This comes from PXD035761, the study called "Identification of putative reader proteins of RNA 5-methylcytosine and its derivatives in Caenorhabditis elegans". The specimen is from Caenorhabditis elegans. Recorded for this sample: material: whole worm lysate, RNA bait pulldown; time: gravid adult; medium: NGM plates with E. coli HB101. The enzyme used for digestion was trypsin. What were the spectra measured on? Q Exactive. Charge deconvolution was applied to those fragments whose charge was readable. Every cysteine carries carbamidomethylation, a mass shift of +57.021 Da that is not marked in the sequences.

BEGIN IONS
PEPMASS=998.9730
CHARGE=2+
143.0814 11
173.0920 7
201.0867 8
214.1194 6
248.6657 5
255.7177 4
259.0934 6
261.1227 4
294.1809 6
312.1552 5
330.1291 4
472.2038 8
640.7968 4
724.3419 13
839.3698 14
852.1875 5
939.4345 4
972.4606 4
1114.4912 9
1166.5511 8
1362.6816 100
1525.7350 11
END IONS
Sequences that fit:
* AAAEEYPVDIVDLSDDFK, probability 90%
Modified residues: none | Chemical formula: C89H133N19O33 | Calculated monoisotopic mass: 1995.9313 Da | Error: +0.1 ppm | Matched intensity: 86% | Cleavages seen: 8 of 17 | Protein: BTB domain-containing protein (CELE_R10E4.1, Q21899) | Position in protein: 6-23 | Organism: Caenorhabditis elegans | Precursor neutral mass: 1995.931 Da | Order not shown by the fragments: P7-V8, D9-V11, L13-D16, F17-K18
Fragment ions: 143.0814 -> b2; 173.0920 -> int(AE-28); 201.0867 -> int(AE); 214.1194 -> b3; 259.0934 -> int(EE); 261.1227 -> int(YP); 294.1809 -> y2; 312.1552 -> int(PVD); 330.1291 -> int(AEE); 472.2038 -> b5; 724.3419 -> y6; 839.3698 -> y7; 1166.5511 -> y10; 1362.6816 -> y12; 1525.7350 -> y13